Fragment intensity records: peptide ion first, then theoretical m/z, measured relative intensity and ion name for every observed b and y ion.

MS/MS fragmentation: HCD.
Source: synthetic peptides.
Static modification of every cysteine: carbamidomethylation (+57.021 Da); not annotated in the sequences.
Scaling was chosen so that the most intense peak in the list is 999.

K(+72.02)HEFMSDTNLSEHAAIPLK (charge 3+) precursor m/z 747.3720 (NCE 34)
147.113 478 y1
260.197 170 y2
338.182 999 b2
357.250 820 y3
375.237 141 y7(2+)
467.225 330 b3
470.334 86 y4
483.274 46 y9(2+)
524.724 77 b8(2+)
541.371 80 y5
581.745 38 b9(2+)
612.408 103 y6
614.293 137 b4
638.287 51 b10(2+)
745.334 169 b5
746.325 83 b12(2+)
748.391 476 y14(2+)
749.467 120 y7
814.854 186 b13(2+)
832.366 65 b6
850.373 272 b14(2+)
878.509 72 y8
885.891 553 b15(2+)
887.446 46 y16(2+)
942.433 182 b16(2+)
947.393 151 b7
951.967 48 y17(2+)
965.541 176 y9
1048.440 101 b8
1078.625 60 y10
1162.483 218 b9
1275.567 72 b10
1491.642 116 b12
1495.775 41 y14

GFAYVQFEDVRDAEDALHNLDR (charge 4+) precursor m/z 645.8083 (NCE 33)
175.119 297 y1
205.097 791 b2
259.140 16 y4(2+)
276.134 485 b3
290.146 25 y2
327.670 310 y5(2+)
384.212 67 y6(2+)
403.230 70 y3
419.730 111 y7(2+)
439.198 57 b4
477.244 35 y8(2+)
508.590 191 y13(3+)
517.273 313 y4
538.266 26 b5
541.765 13 y9(2+)
546.933 22 y14(3+)
577.283 46 y10(2+)
589.947 38 y15(3+)
634.797 12 y11(2+)
638.970 192 y16(3+)
654.332 362 y5
681.656 208 y17(3+)
712.847 33 y12(2+)
714.679 205 y18(3+)
762.382 365 y13(2+)
764.362 10 b20(3+)
767.416 92 y6
769.033 54 y19(3+)
792.712 29 y20(3+)
819.895 121 y14(2+)
838.453 191 y7
884.416 235 y15(2+)
953.480 75 y8
957.951 999 y16(2+)
1021.980 481 y17(2+)
1071.514 265 y18(2+)
1082.522 21 y9
1153.046 12 y19(2+)
1153.560 58 y10
1268.587 28 y11
1742.766 12 b15

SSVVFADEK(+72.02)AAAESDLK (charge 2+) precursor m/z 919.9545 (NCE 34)
147.113 155 y1
175.071 158 b2
260.197 328 y2
274.140 999 b3
373.208 377 b4
375.224 102 y3
462.256 410 y4
520.277 58 b5
591.298 347 y5
662.336 434 y6
689.330 46 b13(2+)
733.373 581 y7
790.360 29 b15(2+)
804.410 642 y8
835.383 236 b8
1004.526 367 y9
1133.568 331 y10
1248.595 601 y11
1248.611 601 b12
1319.633 659 y12
1466.701 637 y13
1565.769 111 y14

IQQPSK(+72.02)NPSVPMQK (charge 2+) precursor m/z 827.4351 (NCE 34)
147.113 114 y1
242.150 407 b2
275.171 118 y2
370.208 85 b3
406.212 42 y3
503.265 999 y4
602.333 50 y5
689.365 36 y6
754.409 32 b6
786.418 291 y7
900.461 108 y8
1100.577 33 y9
1187.609 44 y10
1284.662 275 y11

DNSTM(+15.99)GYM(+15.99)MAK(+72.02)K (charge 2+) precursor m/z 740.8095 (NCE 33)
147.113 785 y1
230.077 999 b2
317.109 163 b3
347.229 520 y2
418.266 382 y3
549.307 326 y4
696.342 415 y5
859.405 147 y6
916.427 865 y7
1063.462 223 y8
1164.510 238 y9

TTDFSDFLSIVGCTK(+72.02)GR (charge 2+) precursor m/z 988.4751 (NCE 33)
175.119 247 y1
203.103 268 b2
232.140 378 y2
318.130 999 b3
432.257 289 y3
465.198 204 b4
533.304 400 y4
552.230 112 b5
667.257 280 b6
750.356 512 y6
814.325 158 b7
927.409 91 b8
1014.441 50 b9

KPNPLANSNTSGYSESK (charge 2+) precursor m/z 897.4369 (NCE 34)
147.113 262 y1
226.155 330 b2
234.145 999 y2
340.198 431 b3
450.219 520 y4
621.372 242 b6
727.842 292 y14(2+)
757.336 244 y7
972.427 226 y9
1173.502 536 y11
1244.539 966 y12
1454.676 874 y14
1560.729 210 b15
1568.719 370 y15
1665.771 278 y16

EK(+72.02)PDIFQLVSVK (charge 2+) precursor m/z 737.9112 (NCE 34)
147.113 251 y1
330.166 471 b2
333.213 169 y3
427.219 31 b3
432.282 145 y4
545.366 210 y5
573.332 136 y10(2+)
673.424 114 y6
820.493 373 y7
933.577 180 y8
1048.604 163 y9
1145.656 999 y10

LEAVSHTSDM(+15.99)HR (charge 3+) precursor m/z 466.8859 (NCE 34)
175.119 495 y1
243.134 891 b2
312.178 141 y2
314.171 106 b3
450.193 477 y7(2+)
459.213 252 y3
493.709 523 y8(2+)
543.243 165 y9(2+)
574.240 67 y4
578.762 370 y10(2+)
643.283 270 y11(2+)
661.272 588 y5
762.320 999 y6
899.379 232 y7
986.411 383 y8

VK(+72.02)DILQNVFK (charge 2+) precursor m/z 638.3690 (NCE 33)
147.113 641 y1
294.181 448 y2
300.192 612 b2
393.250 134 y3
415.219 536 b3
507.293 143 y4
635.351 140 y5
748.435 999 y6
861.519 137 y7
976.546 415 y8